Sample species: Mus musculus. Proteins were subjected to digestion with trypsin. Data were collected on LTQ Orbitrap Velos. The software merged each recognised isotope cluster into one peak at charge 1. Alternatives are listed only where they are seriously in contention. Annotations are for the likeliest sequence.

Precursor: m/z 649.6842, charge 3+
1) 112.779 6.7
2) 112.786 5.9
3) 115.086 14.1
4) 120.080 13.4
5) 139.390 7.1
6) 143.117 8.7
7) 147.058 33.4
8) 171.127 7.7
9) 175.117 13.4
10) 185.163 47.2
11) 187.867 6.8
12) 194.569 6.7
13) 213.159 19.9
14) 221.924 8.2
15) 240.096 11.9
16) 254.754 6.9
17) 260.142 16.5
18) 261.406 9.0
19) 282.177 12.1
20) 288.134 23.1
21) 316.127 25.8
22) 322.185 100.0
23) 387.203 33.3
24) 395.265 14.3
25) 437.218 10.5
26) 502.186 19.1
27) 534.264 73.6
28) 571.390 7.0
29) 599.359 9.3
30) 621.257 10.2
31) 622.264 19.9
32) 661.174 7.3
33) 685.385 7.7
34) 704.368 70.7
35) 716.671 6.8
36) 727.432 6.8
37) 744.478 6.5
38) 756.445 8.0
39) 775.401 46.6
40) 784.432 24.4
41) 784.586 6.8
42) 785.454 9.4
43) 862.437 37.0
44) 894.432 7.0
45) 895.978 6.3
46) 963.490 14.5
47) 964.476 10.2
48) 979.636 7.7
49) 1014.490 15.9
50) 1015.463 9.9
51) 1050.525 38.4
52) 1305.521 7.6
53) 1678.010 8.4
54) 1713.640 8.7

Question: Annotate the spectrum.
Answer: [(120.080, "Imm-F"), (175.117, "y1"), (185.163, "a2"), (213.159, "b2"), (260.142, "int IC[Propionamide]-CO"), (288.134, "int IC[Propionamide]"), (322.185, "y2"), (387.203, "b3"), (437.218, "y3"), (534.264, "y4"), (599.359, "b5"), (704.368, "y6"), (756.445, "a8"), (775.401, "y7"), (784.432, "b8"), (862.437, "y8"), (963.490, "y9"), (1050.525, "y10")]

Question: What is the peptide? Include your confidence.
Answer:
1. VIC[Propionamide]LVGAGISTSAGIPDFR, 99%